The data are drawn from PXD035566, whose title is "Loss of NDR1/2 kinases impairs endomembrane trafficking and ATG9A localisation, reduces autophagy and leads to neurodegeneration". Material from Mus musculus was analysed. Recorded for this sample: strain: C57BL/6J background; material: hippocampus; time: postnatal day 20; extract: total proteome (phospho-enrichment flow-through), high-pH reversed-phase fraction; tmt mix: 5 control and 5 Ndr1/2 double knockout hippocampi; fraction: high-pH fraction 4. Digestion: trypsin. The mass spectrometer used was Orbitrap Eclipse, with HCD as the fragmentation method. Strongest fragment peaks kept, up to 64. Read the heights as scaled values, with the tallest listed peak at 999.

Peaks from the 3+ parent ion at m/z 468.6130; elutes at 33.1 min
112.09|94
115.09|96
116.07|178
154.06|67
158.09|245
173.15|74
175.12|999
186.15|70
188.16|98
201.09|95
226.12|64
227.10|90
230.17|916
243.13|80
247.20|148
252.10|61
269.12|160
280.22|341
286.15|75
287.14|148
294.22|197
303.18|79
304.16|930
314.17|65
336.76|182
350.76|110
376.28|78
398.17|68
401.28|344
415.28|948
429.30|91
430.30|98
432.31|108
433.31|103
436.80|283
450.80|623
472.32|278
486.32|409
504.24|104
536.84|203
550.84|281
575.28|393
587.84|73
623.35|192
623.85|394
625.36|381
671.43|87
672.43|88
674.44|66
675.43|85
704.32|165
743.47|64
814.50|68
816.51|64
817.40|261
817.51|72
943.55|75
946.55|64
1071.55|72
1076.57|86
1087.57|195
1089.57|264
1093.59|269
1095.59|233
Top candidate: [TMT6plex]-K[TMT6plex]LEAAEER (prob. 0.99)
Molecular formula: C55[13C]8H108N14[15N]2O19
Theoretical neutral mass: 1402.8186 Da
Precursor error: -1.0 ppm
Matched intensity: 53%
Cleavages seen: 7 of 7
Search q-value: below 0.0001
Measured neutral mass: 1402.817 Da
Assignments: y1 (175.12) | b3^2 (415.28) | y2 (304.16) | intact tag (230.17) | b4^2 (450.80) | b5^2 (486.32) | y5 (575.28) | b6^2 (550.84) | y7 (817.40) | y1-17 (158.09) | b1^2 (294.22) | y6 (704.32) | y2-17 (287.14) | b2^2 (350.76) | y4 (504.24) | int EA (201.09) | imm. R-17 (112.09) | int LE (243.13) | y2-18 (286.15) | int LEA (314.17)